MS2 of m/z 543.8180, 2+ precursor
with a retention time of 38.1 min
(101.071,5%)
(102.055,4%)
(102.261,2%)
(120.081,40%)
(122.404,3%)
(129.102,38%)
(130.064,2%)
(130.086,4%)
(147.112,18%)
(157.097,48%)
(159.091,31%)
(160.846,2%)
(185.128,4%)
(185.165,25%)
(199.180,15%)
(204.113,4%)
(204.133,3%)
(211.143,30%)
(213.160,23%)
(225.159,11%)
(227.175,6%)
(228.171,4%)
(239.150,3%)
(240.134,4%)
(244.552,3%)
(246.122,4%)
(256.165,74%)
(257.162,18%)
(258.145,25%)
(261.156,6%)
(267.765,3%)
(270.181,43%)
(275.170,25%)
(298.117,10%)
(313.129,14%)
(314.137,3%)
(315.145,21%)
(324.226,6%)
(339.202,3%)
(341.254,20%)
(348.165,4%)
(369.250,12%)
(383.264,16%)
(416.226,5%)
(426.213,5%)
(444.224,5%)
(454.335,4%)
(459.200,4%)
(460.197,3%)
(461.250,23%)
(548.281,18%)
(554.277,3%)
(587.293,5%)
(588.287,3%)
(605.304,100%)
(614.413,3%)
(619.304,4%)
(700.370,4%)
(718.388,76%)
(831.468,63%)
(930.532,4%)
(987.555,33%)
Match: VGVLLGSWQK (very strong)
Elemental formula: C51H83N13O13
Intensity explained: 80%
Bonds covered: 9 of 9
Neutral mass: 1085.621 Da
Order not fixed by the main ion series: none
Interpreted peaks: 147.11: y1+ | 275.17: y2+ | 461.25: y3+ | 548.28: y4+ | 605.30: y5+ | 718.39: y6+ | 831.47: y7+ | 930.53: y8+ | 987.56: y9+ | 157.10: b2+ | 256.17: b3+ | 369.25: b4+ | 130.09: y1-NH3+ | 257.16: y2-H2O+ | 258.15: y2-NH3+ | 444.22: y3-NH3+ | 587.29: y5-H2O+ | 700.37: y6-H2O+ | 129.10: a2+ | 228.17: a3+ | 341.25: a4+ | 185.17: internal VL-CO | 199.18: internal LL-CO | 213.16: internal VL | 227.18: internal LL | 270.18: internal GVL | 315.15: internal WQ | 383.26: internal GVLL | 459.20: internal GSWQ | 101.07: immonium Q | 159.09: immonium W

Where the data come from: organism=Homo sapiens. The experiment used HCD for fragmentation.